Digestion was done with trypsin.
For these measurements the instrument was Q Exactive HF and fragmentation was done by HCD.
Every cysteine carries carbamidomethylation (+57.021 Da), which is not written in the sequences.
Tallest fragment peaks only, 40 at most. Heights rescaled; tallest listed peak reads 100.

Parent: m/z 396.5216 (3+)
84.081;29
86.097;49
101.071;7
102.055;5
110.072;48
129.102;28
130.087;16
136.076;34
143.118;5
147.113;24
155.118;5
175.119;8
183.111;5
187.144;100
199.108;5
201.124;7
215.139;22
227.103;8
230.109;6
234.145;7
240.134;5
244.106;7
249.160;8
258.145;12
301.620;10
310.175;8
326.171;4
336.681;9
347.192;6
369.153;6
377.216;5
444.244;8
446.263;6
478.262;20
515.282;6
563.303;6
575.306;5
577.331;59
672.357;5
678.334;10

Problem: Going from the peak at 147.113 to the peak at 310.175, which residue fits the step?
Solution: Observed difference: 163.062. Matching residue: tyrosine (Y). Residue mass: 163.063.

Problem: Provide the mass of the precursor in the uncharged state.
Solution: 1186.543 Da, obtained as 3 × (m/z − 1.00728).

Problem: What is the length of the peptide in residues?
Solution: Residues: 9.

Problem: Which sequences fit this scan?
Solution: HPDHDYIYK
Reliability: 99%

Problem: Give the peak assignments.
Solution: y1 = 147.113; y2 = 310.175; b4^2 = 244.106; b5^2 = 301.620; y1-H2O = 129.102; y1-NH3 = 130.087; imm. K-NH3 = 84.081; imm. L/I = 86.097; imm. H = 110.072; imm. Y = 136.076

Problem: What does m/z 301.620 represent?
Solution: At m/z 301.620: b5^2, corresponding to the first 5 residues (HPDHD), charge 2+.

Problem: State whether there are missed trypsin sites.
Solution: No, none.

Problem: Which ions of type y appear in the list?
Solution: y1 and y2.